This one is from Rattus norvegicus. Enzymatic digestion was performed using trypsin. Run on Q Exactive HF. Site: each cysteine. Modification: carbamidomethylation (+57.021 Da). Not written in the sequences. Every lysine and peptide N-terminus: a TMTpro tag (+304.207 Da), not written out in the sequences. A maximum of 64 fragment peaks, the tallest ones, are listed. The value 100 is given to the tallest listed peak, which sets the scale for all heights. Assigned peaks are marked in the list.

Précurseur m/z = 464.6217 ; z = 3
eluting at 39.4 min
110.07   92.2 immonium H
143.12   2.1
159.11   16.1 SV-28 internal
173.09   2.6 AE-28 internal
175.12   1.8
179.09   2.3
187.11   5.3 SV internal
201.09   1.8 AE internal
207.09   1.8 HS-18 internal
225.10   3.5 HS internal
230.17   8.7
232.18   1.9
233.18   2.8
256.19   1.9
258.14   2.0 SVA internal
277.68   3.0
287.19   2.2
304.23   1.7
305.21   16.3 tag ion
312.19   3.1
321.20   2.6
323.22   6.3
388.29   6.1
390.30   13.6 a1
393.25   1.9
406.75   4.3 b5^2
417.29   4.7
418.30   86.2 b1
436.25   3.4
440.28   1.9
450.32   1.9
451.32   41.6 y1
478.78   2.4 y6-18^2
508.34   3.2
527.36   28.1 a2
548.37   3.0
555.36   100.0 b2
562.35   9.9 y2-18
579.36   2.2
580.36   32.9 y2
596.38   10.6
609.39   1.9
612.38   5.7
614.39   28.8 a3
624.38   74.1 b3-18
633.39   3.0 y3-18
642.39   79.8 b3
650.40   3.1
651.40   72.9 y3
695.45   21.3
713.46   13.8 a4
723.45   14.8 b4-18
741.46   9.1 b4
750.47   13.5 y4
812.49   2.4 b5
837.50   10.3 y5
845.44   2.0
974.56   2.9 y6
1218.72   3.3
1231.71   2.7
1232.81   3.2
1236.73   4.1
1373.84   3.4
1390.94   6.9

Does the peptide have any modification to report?
No, there is none to report.

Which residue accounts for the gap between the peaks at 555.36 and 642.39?
The observed gap, 87.03, agrees with the residue mass of serine (S), 87.03.

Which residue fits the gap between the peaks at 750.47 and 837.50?
It works out to 87.03, which fits serine (S) (residue mass 87.03).

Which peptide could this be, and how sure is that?
LHSVAEK - firm, 99%